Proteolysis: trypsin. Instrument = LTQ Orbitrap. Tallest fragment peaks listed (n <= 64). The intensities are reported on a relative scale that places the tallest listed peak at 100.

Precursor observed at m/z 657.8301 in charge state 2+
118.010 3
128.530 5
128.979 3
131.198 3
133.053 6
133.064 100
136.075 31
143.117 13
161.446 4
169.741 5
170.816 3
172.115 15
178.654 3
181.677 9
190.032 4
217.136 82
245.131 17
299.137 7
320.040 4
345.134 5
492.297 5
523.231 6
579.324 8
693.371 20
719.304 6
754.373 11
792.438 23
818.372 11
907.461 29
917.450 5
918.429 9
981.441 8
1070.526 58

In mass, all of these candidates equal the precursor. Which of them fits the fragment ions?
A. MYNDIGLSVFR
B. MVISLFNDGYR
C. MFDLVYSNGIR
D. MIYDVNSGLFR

D, that is, MIYDVNSGLFR.

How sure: 99%
Annotated peaks: 217.14 a2 | 1070.53 y9 | 136.08 immonium Y | 907.46 y8 | 792.44 y7 | 693.37 y6 | 245.13 b2 | 579.32 y5 | 523.23 b4 | 719.30 b6-17 | 492.30 y4